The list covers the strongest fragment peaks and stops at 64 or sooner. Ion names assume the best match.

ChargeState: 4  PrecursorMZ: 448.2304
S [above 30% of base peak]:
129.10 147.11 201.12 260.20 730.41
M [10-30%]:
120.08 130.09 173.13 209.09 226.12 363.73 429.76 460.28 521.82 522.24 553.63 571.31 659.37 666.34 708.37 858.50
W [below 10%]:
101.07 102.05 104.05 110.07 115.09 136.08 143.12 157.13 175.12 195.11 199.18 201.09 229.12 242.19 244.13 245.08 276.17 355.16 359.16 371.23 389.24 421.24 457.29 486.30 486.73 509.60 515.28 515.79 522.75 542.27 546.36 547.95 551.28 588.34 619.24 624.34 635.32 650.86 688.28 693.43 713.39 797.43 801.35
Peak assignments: 147.11: y1 | 260.20: y2 | 389.24: y3 | 460.28: y4 | 588.34: y5 | 659.37: y6 | 730.41: y7 | 858.50: y8 | 429.76: y8²⁺ | 486.30: y9²⁺ | 521.82: y10²⁺ | 650.86: y12²⁺ | 708.37: y13²⁺ | 515.28: y14³⁺ | 553.63: y15³⁺ | 619.24: b5 | 129.10: y1-H2O | 130.09: y1-NH3 | 242.19: y2-H2O | 371.23: y3-H2O | 571.31: y5-NH3 | 713.39: y7-NH3 | 421.24: y8-NH3²⁺ | 522.24: b9-NH3²⁺ | 201.09: internal EA | 244.13: internal DK | 245.08: internal DE | 359.16: internal DKD | 101.07: imm(Q) | 102.05: imm(E) | 104.05: imm(M)
Best candidate: MDKDEEALKAAQAELK - 99%
Elemental formula: C75H128N20O28S; Theoretical neutral mass: 1788.8928 Da; Error: -0.2 ppm; Precursor neutral mass: 1788.892 Da; Order not shown by the fragments: none

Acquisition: The sample: run type: standard. Precursor fragmentation: HCD. Material: synthetic peptides.